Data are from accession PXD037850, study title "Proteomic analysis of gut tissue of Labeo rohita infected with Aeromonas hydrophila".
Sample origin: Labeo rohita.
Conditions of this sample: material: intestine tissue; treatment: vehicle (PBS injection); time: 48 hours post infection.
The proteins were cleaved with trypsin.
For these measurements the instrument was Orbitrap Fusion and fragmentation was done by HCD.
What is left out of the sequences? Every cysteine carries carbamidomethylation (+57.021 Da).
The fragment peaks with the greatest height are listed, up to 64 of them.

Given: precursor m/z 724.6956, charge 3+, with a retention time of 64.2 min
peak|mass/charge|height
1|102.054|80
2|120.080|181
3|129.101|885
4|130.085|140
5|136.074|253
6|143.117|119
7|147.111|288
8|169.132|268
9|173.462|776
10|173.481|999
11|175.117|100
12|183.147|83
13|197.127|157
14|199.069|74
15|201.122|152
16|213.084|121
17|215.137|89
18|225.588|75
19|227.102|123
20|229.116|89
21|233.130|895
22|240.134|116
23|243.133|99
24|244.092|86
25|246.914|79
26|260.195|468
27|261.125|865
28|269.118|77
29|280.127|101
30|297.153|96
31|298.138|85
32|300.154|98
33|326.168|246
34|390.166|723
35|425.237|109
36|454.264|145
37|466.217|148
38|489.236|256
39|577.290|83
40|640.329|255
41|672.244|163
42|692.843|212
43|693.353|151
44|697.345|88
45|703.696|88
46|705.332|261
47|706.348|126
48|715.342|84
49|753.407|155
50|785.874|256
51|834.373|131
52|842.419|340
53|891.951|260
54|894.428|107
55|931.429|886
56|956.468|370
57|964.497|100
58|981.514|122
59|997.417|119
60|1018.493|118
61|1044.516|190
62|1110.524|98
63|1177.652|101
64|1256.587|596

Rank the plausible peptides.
{"M(ox)LEVLGEKPDLPEGASDDIK": "99%"}

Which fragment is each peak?
147.111 = y_1 | 260.195 = y_2 | 705.332 = y_7 | 834.373 = y_8 | 931.429 = y_9 | 466.217 = y_9^2 | 1044.516 = y_10 | 1256.587 = y_12 | 692.843 = y_13^2 | 785.874 = y_15^2 | 842.419 = y_16^2 | 891.951 = y_17^2 | 956.468 = y_18^2 | 261.125 = b_2 | 390.166 = b_3 | 489.236 = b_4 | 129.101 = y_1-H2O | 130.085 = y_1-NH3 | 197.127 = b_2-CH4SO | 326.168 = b_3-CH4SO | 425.237 = b_4-CH4SO | 233.130 = a_2 | 201.122 = internal EV-CO | 213.084 = internal PD | 215.137 = internal LE-CO | 227.102 = internal PE | 229.116 = internal EV | 243.133 = internal LE | 300.154 = internal LGE | 454.264 = internal KPDL | 102.054 = immonium E